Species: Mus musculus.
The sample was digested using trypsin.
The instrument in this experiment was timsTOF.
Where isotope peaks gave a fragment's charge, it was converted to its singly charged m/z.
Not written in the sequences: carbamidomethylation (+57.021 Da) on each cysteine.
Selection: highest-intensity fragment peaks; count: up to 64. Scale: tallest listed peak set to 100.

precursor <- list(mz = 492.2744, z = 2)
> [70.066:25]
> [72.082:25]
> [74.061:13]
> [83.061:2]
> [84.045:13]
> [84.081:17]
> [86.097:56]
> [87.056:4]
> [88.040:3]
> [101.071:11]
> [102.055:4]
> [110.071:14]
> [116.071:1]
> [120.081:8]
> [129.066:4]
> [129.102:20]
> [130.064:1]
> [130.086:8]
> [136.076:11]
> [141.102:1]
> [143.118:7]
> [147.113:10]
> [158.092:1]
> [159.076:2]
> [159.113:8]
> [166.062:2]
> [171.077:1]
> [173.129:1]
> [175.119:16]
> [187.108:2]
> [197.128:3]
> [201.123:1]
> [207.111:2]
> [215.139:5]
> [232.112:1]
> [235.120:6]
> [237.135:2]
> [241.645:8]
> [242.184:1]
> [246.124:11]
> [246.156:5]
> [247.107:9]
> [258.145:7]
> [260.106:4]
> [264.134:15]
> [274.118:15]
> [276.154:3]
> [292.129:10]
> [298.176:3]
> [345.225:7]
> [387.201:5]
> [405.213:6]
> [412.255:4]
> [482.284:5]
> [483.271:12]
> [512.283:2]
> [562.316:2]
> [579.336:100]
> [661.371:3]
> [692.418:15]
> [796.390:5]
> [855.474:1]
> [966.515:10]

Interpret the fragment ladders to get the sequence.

With m/z 492.2744 and charge 2+, the precursor has a neutral mass of 982.534 Da.

Here is the y series, read from the C-terminus and starting from water plus a proton (19.018):
y1 175.119: +156.101 = R
y2 246.156: +71.037 = A
y3 345.225: +99.069 = V
y4 482.284: +137.059 = H
y5 579.336: +97.052 = P
y6 692.418: +113.082 = L/I
Subtract the last y ion from the whole peptide (MH+): 291.12 = a gap (could be Q + Y, in either order)

b series, N-terminal end first, starting from the mass of a proton (1.007):
b2 292.129: +291.122 = a gap (could be Q + Y, in either order)
b3 405.213: +113.084 = L/I

From these steps alone: {291.122}LPHVAR. Leu and Ile weigh the same, so both are written L.

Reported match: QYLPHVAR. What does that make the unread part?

QY accounts for the 291.122 gap (calc. 291.122).
Its calculated mass is 982.535 Da, and the precursor gives 982.534.

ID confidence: 99%
Fragment assignments: 579.336 (y(5)) | 86.097 (imm(L/I)) | 70.066 (imm(P)) | 72.082 (imm(V)) | 175.119 (y(1)) | 274.118 (b(2)-H2O) | 264.134 (a(2)) | 692.418 (y(6)) | 110.071 (imm(H)) | 84.045 (imm(Q-NH3)) | 483.271 (precursor-H2O++) | 136.076 (imm(Y)) | 101.071 (a(1)) | 292.129 (b(2)) | 241.645 (y(4)++) | 345.225 (y(3)) | 235.120 (PH internal) | 405.213 (b(3)) | 246.156 (y(2)) | 482.284 (y(4)) | 387.201 (b(3)-H2O) | 237.135 (HV internal) | 158.092 (y(1)-NH3)